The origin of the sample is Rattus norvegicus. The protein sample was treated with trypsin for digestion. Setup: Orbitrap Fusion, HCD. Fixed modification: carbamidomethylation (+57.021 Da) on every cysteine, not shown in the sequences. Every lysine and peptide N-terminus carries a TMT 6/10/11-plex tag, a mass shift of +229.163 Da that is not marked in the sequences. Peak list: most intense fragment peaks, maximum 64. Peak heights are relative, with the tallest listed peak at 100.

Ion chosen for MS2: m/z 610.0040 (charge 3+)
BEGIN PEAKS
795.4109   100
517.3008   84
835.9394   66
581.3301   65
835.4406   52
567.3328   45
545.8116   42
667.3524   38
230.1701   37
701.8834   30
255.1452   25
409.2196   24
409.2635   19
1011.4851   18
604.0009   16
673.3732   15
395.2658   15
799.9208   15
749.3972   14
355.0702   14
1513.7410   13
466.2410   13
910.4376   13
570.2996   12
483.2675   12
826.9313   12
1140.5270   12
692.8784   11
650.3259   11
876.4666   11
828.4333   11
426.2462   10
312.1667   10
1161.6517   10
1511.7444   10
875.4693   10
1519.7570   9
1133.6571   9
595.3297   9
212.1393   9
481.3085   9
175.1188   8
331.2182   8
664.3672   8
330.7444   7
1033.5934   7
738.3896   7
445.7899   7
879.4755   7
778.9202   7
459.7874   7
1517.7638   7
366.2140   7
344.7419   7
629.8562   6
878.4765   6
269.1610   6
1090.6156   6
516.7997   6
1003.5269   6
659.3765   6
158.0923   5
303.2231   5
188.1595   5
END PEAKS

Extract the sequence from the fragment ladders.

In neutral form, the 3+ precursor at m/z 610.0040 has a mass of 1826.990 Da.

Take water plus a proton (19.018) as the start and read the y series from the C-terminus:
y1 175.1188: +156.1010 = R
y(n) 426.2462: +251.1274 = a gap of unknown composition
y(n) 483.2675: +57.0213 = G
y(n) 570.2996: +87.0321 = S
y(n) 667.3524: +97.0528 = P
y(n) 738.3896: +71.0372 = A
y(n) 795.4109: +57.0213 = G
y(n) 910.4376: +115.0267 = D
y(n) 1011.4851: +101.0475 = T
y(n) 1140.5270: +129.0419 = E
How far from the last y ion to MH+? 687.47 = a gap consistent with K(+229.16) + T, after taking off the terminal +229.16

b ions: N-terminus first, starting mass one proton (1.007):
b1 331.2182: +330.2109 = T with the terminal +229.16
b(n) 1033.5934: +702.3752 = a gap of unknown composition
b(n) 1090.6156: +57.0222 = G
b(n) 1161.6517: +71.0361 = A

Across the two ladders, b 331.2182 to the complement of y 1140.5270: 357.26 = K(+229.16)

The steps fix TKETDGAPSG[gap 251.1274]R, where a mass stands for residues that they leave open.

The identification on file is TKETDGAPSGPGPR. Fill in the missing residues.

PGP accounts for the 251.1274 gap (calc. 251.127).
Total: 1826.989 Da calculated, 1826.990 Da from the precursor.

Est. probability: 0.99
Peaks accounted for:
175.12: y1
426.25: y4
483.27: y5
570.30: y6
667.35: y7
738.39: y8
795.41: y9
910.44: y10
1011.49: y11
1140.53: y12
749.40: y13++
331.22: b1
344.74: b2++
409.26: b3++
459.79: b4++
1033.59: b5
517.30: b5++
1090.62: b6
545.81: b6++
1161.65: b7
581.33: b7++
629.86: b8++
673.37: b9++
701.88: b10++
778.92: b12++
158.09: y1-NH3
255.15: y2-NH3
312.17: y3-NH3
409.22: y4-NH3
466.24: y5-NH3
650.33: y7-NH3
664.37: b9-H2O++
692.88: b10-H2O++
303.22: a1
1133.66: a7
604.00: precursor-H2O+++
230.17: cleaved tag